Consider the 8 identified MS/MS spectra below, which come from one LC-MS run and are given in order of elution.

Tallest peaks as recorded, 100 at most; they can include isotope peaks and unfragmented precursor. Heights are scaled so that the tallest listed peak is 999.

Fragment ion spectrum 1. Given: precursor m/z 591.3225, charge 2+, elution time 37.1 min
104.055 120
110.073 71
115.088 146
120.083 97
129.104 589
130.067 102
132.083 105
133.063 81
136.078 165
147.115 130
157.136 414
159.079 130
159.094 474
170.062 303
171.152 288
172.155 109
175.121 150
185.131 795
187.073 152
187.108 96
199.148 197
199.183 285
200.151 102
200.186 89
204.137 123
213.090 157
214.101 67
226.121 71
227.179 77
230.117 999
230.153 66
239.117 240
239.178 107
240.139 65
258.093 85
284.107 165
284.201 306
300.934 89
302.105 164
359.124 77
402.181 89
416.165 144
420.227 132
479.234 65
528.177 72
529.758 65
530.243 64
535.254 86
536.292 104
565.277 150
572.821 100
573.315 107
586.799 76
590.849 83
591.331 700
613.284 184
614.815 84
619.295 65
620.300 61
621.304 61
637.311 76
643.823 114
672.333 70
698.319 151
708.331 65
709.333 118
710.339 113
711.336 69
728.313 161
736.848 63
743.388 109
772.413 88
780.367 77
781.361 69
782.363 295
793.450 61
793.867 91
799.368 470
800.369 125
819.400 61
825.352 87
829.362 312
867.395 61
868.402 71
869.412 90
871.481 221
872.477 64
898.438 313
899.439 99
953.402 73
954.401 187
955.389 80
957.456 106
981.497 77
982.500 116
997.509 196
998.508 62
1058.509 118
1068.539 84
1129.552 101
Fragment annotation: 175.12 y1+ +R, 420.23 y4+ +SAS, 535.25 y5+ +D, 698.32 y6+ +Y, 799.37 y7+ +T, 898.44 y8+ +V, 997.51 y9+ +V, 1068.54 y10+ +A, 185.13 b2+ +IA, 284.20 b3+ +V, 157.14 a2+, 136.08 imm. Y, 800.37 y7+ M+1, 899.44 y8+ M+1, 998.51 y9+ M+1
Peptide candidates:
1. IAVVTYDSASR, probability 0.99
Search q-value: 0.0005
Probable co-eluting peptide: WNEDVATKTDSMYGR, charge 3, m/z 591.61; its peaks: 613.28 y5+, 728.31 y6+, 829.36 y7+, 957.46 y8+, 1058.51 y9+, 1129.55 y10+

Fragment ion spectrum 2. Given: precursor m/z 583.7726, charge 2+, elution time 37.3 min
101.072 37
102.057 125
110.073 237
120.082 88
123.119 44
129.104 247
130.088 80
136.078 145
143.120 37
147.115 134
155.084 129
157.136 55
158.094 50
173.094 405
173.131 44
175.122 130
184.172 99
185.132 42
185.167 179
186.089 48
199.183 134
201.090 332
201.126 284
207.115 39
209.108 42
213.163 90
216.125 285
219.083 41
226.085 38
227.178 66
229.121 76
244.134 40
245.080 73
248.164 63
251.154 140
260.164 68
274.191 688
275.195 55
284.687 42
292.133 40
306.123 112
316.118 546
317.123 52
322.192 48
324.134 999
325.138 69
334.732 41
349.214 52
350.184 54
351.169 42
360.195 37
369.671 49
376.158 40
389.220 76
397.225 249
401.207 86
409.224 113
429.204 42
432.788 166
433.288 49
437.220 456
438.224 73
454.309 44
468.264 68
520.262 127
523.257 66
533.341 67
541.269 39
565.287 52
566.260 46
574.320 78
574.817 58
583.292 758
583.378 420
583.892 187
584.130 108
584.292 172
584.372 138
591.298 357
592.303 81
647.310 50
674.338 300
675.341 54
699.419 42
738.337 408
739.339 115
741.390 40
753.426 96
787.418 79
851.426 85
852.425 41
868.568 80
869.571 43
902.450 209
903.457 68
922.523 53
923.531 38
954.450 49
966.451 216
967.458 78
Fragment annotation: 175.12 y1+ +R, 274.19 y2+ +V, 389.22 y3+ +D, 520.26 y4+ +M, 591.30 y5+ +A, 738.34 y6+ +M[Oxidation], 369.67 y6++, 851.43 y7+ +I, 966.45 y8+ +D, 201.09 b2+ +AE, 316.12 b3+ +D, 429.20 b4+ +I, 158.09 y1-NH3+, 674.34 y6-CH4SO+, 787.42 y7-CH4SO+, 902.45 y8-CH4SO+, 173.09 a2+, 401.21 a4+, 376.16 internal DIM[Oxidation], 102.06 imm. E, 275.20 y2+ M+1, 317.12 b3+ M+1, 592.30 y5+ M+1, 675.34 y6-CH4SO+ M+1, 739.34 y6+ M+1, 852.43 y7+ M+1, 903.46 y8-CH4SO+ M+1, 967.46 y8+ M+1
Peptide candidates:
1. AEDIM[Oxidation]AMDVR, probability 0.99
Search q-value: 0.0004

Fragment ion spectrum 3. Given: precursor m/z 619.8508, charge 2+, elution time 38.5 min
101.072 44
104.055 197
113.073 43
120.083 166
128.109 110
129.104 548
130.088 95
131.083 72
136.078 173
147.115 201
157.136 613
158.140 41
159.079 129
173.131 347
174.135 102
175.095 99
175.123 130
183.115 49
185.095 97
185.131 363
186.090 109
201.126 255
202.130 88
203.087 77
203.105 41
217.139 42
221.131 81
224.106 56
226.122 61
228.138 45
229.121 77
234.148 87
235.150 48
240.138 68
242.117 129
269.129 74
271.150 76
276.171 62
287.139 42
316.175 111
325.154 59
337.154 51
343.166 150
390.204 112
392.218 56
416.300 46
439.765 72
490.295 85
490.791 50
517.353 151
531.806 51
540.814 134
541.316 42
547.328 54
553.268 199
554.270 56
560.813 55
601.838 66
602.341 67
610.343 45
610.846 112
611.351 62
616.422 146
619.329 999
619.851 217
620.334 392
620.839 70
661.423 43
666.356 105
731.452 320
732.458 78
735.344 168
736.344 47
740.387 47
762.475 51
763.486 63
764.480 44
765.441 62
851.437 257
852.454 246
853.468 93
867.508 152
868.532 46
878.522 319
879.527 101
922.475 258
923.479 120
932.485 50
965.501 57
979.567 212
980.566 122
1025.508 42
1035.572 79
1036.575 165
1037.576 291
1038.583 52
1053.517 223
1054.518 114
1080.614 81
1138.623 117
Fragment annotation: 175.12 y1+ +R, 416.30 y3+ +LK, 517.35 y4+ +T, 616.42 y5+ +V, 731.45 y6+ +D, 878.52 y7+ +F, 439.77 y7++, 979.57 y8+ +T, 1080.61 y9+ +T, 540.81 y9++, 159.08 b2+ +GT, 531.81 y9-H2O++, 242.12 b3-H2O+, 343.17 b4-H2O+, 131.08 a2+, 610.85 prec-H2O++, 619.85 prec++, 120.08 imm. F, 541.32 y9++ M+1, 611.35 prec-H2O++ M+1, 732.46 y6+ M+1, 879.53 y7+ M+1, 980.57 y8+ M+1
Peptide candidates:
1. GTTTFDVTLKR, probability 0.99
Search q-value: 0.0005

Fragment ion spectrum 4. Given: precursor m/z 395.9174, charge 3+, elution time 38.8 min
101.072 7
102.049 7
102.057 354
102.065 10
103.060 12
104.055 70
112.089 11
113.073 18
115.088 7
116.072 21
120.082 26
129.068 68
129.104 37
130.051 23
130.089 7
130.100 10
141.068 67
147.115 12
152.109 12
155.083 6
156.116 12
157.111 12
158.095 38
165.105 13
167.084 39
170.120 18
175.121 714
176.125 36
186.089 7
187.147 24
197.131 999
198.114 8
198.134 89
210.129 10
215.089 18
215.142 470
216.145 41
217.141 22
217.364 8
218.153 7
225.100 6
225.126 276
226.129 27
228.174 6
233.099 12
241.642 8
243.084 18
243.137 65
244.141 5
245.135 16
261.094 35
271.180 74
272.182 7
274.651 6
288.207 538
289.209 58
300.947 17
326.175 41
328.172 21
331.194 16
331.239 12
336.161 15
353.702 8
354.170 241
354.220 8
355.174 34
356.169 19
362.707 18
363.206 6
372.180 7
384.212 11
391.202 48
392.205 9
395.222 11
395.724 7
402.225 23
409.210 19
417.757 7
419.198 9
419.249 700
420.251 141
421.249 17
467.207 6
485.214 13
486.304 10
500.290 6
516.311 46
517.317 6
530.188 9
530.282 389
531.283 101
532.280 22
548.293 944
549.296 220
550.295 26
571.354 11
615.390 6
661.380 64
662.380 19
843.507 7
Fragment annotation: 147.12 y1+ +K, 218.15 y2+ +A, 331.24 y3+ +L, 615.39 y6+ +VGQ, 843.51 y8+ +VE, 486.30 y9++ +K, 215.14 b2+ +TL, 571.35 b5+ +KVE, 129.10 y1-H2O+, 130.09 y1-NH3+, 197.13 b2-H2O+, 419.25 b8-H2O++, 187.15 a2+, 101.07 imm. Q, 102.06 imm. E, 103.06 imm. E M+1, 198.13 b2-H2O+ M+1, 216.15 b2+ M+1
Peptide candidates:
1. TLKVEVGQLAK, probability 0.95
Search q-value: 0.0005

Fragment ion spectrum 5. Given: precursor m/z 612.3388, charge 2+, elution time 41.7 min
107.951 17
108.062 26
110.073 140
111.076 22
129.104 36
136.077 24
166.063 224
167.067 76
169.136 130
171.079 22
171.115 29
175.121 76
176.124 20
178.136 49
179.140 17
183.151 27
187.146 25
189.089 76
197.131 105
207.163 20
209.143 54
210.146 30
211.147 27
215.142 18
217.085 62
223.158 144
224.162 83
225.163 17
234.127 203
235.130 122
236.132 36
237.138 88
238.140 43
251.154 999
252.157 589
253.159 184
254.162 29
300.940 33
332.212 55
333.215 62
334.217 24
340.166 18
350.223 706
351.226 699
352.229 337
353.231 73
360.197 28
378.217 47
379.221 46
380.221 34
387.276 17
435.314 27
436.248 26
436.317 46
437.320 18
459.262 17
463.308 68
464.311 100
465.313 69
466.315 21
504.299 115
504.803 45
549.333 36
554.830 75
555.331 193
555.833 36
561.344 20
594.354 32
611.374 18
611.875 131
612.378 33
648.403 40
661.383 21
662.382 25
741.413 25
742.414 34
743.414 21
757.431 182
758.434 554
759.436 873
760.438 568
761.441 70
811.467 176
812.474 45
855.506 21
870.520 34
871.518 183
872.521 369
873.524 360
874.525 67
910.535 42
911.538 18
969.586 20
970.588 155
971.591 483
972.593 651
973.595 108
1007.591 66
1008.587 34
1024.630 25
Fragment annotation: 436.25 y4+, 549.33 y5+ +L, 648.40 y6+ +V, 811.47 y7+ +Y, 910.54 y8+ +V, 1007.59 y9+ +P, 504.30 y9++, 217.09 b2+ +SE, 129.10 y1-H2O+, 189.09 a2+, 136.08 imm. Y, 504.80 y9++ M+1, 812.47 y7+ M+1, 911.54 y8+ M+1, 1008.59 y9+ M+1
Peptide candidates:
1. SEPVYVLTSTK, probability 0.90
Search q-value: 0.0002

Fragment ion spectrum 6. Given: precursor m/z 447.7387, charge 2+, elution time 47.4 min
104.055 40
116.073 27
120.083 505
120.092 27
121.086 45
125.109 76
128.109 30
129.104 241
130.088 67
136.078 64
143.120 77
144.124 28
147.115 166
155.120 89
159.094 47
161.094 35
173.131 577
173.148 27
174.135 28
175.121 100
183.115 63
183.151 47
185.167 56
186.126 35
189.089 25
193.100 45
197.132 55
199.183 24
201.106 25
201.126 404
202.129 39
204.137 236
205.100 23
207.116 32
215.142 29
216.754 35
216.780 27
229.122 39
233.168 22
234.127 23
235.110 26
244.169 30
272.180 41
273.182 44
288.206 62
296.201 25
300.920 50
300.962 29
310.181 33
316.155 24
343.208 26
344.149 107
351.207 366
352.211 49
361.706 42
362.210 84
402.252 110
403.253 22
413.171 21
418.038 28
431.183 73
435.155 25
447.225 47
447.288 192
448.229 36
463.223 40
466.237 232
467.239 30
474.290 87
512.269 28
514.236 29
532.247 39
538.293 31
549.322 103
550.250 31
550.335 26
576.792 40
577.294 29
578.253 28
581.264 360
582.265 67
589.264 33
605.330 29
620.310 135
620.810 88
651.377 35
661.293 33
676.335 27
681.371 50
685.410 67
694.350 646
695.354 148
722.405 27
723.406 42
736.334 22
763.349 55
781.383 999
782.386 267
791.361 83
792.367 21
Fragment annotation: 147.12 y1+ +K, 204.14 y2+ +G, 351.21 y3+ +F, 466.24 y4+ +D, 581.26 y5+ +D, 694.35 y6+ +L, 781.38 y7+ +S, 201.13 b2+ +LS, 129.10 y1-H2O+, 130.09 y1-NH3+, 186.13 y2-H2O+, 448.23 y4-H2O+, 676.34 y6-H2O+, 183.12 b2-H2O+, 296.20 b3-H2O+, 173.13 a2+, 205.10 internal FG, 229.12 internal LD, 316.16 internal SLD, 344.15 internal LDD, 431.18 internal SLDD, 435.16 internal DDFG, 120.08 imm. F, 121.09 imm. F M+1, 174.14 a2+ M+1, 202.13 b2+ M+1, 352.21 y3+ M+1, 467.24 y4+ M+1, 582.27 y5+ M+1, 695.35 y6+ M+1, 782.39 y7+ M+1
Peptide candidates:
1. LSLDDFGK, probability 0.99
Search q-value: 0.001

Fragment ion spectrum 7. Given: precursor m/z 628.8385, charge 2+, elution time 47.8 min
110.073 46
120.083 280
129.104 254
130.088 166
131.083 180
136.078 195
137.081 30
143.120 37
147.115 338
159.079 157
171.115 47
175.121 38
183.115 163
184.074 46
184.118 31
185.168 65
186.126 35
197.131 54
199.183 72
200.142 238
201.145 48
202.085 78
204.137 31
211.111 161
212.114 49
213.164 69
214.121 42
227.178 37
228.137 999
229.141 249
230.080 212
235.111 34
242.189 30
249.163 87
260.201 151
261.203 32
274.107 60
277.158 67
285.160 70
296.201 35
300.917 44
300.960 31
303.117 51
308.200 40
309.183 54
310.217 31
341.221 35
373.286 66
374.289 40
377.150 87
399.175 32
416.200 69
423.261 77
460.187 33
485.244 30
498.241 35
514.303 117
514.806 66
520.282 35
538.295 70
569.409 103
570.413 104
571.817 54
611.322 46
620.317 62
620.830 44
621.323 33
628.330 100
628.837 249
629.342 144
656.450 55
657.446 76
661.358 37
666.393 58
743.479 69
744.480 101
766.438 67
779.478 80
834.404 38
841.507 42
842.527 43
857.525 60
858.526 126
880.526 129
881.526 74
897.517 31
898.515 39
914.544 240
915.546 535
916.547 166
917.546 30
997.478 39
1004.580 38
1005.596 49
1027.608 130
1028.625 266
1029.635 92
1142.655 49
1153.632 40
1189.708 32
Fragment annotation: 147.12 y1+ +K, 260.20 y2+ +L, 423.26 y3+ +Y, 538.30 y4+ +D, 666.39 y5+ +K, 779.48 y6+ +L, 880.53 y7+ +T, 1027.61 y8+ +F, 514.30 y8++, 571.82 y9++ +D, 230.08 b2+ +ND, 377.15 b3+ +F, 834.40 b7+, 997.48 b8+ +Y, 129.10 y1-H2O+, 130.09 y1-NH3+, 242.19 y2-H2O+, 520.28 y4-H2O+, 460.19 b4-H2O+, 202.09 a2+, 628.84 prec++, 120.08 imm. F, 136.08 imm. Y, 137.08 imm. Y M+1, 261.20 y2+ M+1, 514.81 y8++ M+1, 629.34 prec++ M+1, 881.53 y7+ M+1
Peptide candidates:
1. NDFTLKDYLK, probability 0.99
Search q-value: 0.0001

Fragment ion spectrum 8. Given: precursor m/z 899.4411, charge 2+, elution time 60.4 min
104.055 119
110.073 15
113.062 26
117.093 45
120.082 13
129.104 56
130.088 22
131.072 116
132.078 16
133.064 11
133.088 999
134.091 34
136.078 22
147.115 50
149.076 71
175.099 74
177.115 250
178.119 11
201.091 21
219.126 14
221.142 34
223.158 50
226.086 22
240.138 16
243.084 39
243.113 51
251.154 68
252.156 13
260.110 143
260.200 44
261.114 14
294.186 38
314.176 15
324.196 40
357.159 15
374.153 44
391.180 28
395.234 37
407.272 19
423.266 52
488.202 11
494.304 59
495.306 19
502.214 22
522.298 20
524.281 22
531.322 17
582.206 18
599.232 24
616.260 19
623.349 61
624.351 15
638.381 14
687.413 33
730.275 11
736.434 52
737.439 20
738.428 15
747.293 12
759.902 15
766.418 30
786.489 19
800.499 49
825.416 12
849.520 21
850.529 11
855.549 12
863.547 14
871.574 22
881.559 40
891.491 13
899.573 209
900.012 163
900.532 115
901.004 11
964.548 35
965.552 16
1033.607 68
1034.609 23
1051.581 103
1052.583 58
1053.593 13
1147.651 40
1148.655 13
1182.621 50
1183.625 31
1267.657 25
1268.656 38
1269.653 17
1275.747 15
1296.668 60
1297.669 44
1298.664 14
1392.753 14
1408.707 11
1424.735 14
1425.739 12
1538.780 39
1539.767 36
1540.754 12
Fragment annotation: 147.12 y1+ +K, 260.20 y2+ +L, 423.27 y3+ +Y, 494.30 y4+ +A, 623.35 y5+ +E, 736.43 y6+ +I, 849.52 y7+ +I, 964.55 y8+ +D, 1051.58 y9+ +S, 1182.62 y10+ +M, 1296.67 y11+ +N, 1424.74 y12+ +Q, 1538.78 y13+ +N, 260.11 b2+ +MQ, 374.15 b3+ +N, 502.21 b4+ +Q, 616.26 b5+ +N, 129.10 y1-H2O+, 130.09 y1-NH3+, 243.08 b2-NH3+, 599.23 b5-NH3+, 730.28 b6-NH3+, 314.18 internal IEA, 357.16 internal NQN, 488.20 internal NQNM, 104.06 imm. M, 136.08 imm. Y, 261.11 b2+ M+1, 495.31 y4+ M+1, 624.35 y5+ M+1, 737.44 y6+ M+1, 850.53 y7+ M+1, 965.55 y8+ M+1, 1052.58 y9+ M+1, 1053.59 y9+ M+2, 1183.63 y10+ M+1, 1297.67 y11+ M+1, 1298.66 y11+ M+2, 1425.74 y12+ M+1
Peptide candidates:
1. MQNQNMSDIIEAYLK, probability 0.99
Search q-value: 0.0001

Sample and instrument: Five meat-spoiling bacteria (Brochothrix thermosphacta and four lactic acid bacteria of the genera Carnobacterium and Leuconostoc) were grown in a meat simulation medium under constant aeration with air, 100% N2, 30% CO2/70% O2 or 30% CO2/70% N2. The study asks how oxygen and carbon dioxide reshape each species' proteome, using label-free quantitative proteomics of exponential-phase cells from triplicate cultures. Sample conditions: material: bacterial cells; medium: meat simulation medium; time: exponential growth phase. Digest: trypsin. The peptide ions were fragmented by HCD; the mass spectrometer was Q Exactive HF-X.